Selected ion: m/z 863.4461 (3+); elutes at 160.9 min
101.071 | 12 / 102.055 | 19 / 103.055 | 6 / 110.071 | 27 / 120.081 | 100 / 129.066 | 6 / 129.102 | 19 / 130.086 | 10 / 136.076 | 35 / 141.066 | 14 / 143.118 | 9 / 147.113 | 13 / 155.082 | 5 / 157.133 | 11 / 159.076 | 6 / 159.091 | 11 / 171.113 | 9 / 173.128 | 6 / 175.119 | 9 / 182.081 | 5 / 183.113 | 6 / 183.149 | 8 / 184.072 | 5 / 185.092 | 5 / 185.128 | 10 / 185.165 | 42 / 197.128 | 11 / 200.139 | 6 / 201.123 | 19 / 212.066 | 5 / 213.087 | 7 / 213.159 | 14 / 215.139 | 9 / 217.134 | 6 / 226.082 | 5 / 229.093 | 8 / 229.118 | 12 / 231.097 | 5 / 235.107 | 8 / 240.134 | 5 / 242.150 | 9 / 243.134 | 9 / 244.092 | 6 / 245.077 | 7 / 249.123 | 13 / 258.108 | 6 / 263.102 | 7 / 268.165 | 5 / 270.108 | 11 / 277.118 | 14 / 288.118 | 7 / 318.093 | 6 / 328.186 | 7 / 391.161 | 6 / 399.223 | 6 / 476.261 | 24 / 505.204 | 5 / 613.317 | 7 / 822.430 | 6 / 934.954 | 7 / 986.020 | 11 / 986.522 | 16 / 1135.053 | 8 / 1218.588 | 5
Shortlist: {"FENNIDLVALAGIFDETLHPFGR": "90%"}
Modifications: none; Elemental formula: C119H178N30O35; Share of listed intensity explained: 39%; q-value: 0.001; From protein: alpha-1,2-Mannosidase (Bm3259, A0A4E9FMF1); Species: Brugia malayi; Order not shown by the fragments: F1-E2, D6-V8, A9-I13, F14-L18, P20-G22
Fragment matches: 102.055 = imm E, 110.071 = imm H, 120.081 = imm F, 175.119 = y1, 242.150 = int(LAG), 249.123 = a2, 277.118 = b2, 328.186 = int(DLV), 391.161 = b3, 399.223 = int(DLVA), 476.261 = y4, 505.204 = b4, 613.317 = y5, 822.430 = y15++, 986.020 = y18++, 986.522 = y18++ iso1, 1218.588 = y10

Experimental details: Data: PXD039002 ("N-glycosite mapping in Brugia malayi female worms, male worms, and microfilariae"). The sample comes from Brugia malayi. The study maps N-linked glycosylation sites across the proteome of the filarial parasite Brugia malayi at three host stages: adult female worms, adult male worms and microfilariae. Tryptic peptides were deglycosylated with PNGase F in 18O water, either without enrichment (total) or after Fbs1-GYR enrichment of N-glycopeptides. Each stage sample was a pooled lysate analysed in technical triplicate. Conditions of this sample: material: microfilariae; time: microfilariae; treatment: PNGase F deglycosylation in 18O water; extract: total tryptic peptides (no enrichment). enzyme=trypsin. Peptides were fragmented with HCD and the spectra were recorded on Q Exactive.